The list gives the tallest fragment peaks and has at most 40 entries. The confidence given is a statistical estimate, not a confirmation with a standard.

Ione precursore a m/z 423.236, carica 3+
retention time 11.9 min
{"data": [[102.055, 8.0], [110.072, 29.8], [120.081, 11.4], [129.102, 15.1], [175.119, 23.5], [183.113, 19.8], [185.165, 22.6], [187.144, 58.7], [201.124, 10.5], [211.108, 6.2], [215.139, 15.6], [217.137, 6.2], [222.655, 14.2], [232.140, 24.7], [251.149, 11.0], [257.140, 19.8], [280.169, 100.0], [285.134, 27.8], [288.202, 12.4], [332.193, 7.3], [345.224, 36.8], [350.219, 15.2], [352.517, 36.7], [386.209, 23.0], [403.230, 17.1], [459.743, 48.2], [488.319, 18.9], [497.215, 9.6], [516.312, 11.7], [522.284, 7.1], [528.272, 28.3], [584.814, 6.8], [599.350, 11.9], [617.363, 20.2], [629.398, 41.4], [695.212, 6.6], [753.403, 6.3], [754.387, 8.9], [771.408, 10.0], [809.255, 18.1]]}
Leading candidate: VLHFPDDRLR, probability 0.99
Modified residues: none
Matched intensity: 56%
Bond coverage: 8 of 9
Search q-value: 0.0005
Observed mass: 1266.686 Da
Stretches of unproven order: P5-D6
Peak assignments: 110.07 is immonium H, 120.08 is immonium F, 175.12 is y1, 185.17 is a2, 222.66 is y3++, 251.15 is int. LH, 257.14 is int. HF-CO, 280.17 is y4++, 285.13 is int. HF, 288.20 is y2, 350.22 is b3, 352.52 is y8+++, 386.21 is y6++, 459.74 is y7++, 497.22 is int. HFPD, 528.27 is y8++, 584.81 is y9++, 753.40 is y6-H2O, 754.39 is y6-NH3, 771.41 is y6

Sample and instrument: Protein digestion was performed with trypsin. Spectra were acquired on Q Exactive HF.